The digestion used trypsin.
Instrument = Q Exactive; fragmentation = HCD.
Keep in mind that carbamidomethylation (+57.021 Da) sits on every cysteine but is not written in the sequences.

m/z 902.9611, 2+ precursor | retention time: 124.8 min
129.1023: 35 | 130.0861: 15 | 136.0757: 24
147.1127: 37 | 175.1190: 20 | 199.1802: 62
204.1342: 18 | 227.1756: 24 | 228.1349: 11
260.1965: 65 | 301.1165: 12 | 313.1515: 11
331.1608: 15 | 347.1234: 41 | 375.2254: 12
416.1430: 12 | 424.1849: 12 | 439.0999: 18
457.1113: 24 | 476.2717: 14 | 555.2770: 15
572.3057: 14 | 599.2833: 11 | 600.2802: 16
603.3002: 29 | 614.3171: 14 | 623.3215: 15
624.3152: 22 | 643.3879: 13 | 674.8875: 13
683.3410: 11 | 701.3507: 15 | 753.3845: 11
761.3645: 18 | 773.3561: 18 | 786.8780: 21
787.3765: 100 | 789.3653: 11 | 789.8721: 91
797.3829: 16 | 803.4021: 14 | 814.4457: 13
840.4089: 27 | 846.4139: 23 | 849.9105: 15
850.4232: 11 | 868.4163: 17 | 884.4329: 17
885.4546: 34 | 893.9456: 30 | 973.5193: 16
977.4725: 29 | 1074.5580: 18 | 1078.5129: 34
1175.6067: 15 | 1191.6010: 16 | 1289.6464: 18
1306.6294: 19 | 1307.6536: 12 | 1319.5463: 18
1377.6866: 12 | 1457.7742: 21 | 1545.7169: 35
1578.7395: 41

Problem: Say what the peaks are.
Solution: 147.1127: y1+ +K | 260.1965: y2+ +I | 375.2254: y3+ +D | 476.2717: y4+ +T | 753.3845: y6+ +NY | 840.4089: y7+ +S | 977.4725: y8+ +H | 1078.5129: y9+ +T | 1191.6010: y10+ +L | 1306.6294: y11+ +D | 761.3645: y14++ +GSA | 1578.7395: y15+ +G | 789.8721: y15++ | 846.4139: y16++ +I | 227.1756: b2+ +LI | 614.3171: b7+ | 1545.7169: b15+ | 773.3561: b15++ | 129.1023: y1-H2O+ | 130.0861: y1-NH3+ | 199.1802: a2+ | 893.9456: precursor-H2O++ | 228.1349: int. IGG | 136.0757: Imm-Y

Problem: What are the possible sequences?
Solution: LIGGSADLTHSNYTDIK
P(correct): 0.99
Other possibilities: none

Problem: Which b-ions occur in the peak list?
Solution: b2, b7 and b15.

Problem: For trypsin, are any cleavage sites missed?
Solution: Missed cleavages: none.

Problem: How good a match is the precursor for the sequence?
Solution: +4.1 ppm, based on a calculated m/z of 902.9574.